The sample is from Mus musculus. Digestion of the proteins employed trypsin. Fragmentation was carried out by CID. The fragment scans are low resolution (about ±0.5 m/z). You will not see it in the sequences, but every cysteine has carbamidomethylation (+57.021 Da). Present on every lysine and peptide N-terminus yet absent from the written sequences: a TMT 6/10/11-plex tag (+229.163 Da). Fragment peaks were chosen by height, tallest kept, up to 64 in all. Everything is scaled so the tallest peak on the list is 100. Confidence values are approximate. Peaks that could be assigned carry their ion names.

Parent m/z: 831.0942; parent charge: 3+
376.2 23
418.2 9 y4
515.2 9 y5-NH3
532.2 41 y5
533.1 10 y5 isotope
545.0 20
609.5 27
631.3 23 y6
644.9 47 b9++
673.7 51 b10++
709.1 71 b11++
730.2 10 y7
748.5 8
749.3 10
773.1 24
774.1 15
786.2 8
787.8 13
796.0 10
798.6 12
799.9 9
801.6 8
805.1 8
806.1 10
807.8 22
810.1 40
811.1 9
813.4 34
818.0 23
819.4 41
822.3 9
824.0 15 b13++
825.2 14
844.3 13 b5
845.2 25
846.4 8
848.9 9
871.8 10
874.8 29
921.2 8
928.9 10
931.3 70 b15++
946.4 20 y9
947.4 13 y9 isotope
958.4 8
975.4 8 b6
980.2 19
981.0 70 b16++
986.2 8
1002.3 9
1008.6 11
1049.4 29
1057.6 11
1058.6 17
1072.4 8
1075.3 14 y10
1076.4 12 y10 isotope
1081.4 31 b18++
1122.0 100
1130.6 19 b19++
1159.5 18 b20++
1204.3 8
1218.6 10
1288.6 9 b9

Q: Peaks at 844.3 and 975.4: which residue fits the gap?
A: The distance between the peaks is 131.1, which fits the residue mass of methionine (M), 131.0.

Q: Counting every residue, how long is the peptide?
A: A total of 21 residues.

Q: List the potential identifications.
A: DITWVMLEAGAETDVVNSVGR (0.99)

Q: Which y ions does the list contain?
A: y4, y5, y6, y7, y9 and y10.

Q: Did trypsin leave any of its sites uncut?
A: The peptide contains none.

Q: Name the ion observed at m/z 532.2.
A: The ion y5 gives the peak at m/z 532.2; it corresponds to the last 5 residues (NSVGR), charge 1+.

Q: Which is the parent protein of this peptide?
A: Ankyrin repeat and MYND domain-containing protein 2 (Ankmy2, Q3TPE9), residues 94 to 114.